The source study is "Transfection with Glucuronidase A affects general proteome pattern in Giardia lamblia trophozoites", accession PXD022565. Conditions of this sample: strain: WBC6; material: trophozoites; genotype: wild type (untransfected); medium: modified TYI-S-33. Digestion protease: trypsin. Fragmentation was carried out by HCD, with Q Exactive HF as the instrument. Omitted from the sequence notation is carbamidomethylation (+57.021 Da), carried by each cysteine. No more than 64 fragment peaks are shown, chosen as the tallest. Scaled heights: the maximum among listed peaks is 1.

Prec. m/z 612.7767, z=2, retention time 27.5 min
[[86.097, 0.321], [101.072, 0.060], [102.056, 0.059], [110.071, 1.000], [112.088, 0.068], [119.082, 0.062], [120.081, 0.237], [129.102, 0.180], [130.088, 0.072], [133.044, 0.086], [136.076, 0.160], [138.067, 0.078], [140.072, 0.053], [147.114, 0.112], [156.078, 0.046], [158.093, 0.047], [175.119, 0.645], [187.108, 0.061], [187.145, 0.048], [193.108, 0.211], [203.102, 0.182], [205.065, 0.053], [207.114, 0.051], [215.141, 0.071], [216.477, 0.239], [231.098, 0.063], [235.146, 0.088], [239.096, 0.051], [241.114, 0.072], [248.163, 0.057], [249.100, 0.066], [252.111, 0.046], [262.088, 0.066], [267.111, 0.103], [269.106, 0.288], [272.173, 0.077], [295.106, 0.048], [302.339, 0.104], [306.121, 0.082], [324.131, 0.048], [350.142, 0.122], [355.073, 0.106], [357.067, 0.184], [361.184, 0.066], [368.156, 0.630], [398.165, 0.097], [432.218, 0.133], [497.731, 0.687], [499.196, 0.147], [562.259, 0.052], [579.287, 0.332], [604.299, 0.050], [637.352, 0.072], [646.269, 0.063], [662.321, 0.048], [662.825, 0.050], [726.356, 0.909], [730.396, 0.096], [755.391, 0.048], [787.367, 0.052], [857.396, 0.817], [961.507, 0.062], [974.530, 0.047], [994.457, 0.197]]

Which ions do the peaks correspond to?
175.119	y1 +R
361.184	y3 +AD
432.218	y4 +A
579.287	y5 +F
726.356	y6 +F
857.396	y7 +M
994.457	y8 +H
497.731	y8 2+
231.098	b2 +TE
368.156	b3 +H
499.196	b4 +M
646.269	b5 +F
158.093	y1-NH3
350.142	b3-H2O
203.102	a2
269.106	int HM
102.056	imm. E
110.071	imm. H
112.088	imm. R-NH3
120.081	imm. F

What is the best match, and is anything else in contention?
TEHMFFAADR (confidence 99%)

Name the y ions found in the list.
y1, y3, y4, y5, y6, y7 and y8.

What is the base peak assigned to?
The ion imm. H gives the peak at m/z 110.071; it corresponds to the immonium ion of histidine.

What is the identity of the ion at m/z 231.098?
mz=231.098; ion=b2; description=the first 2 residues (TE), charge 1+

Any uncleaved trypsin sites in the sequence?
None present.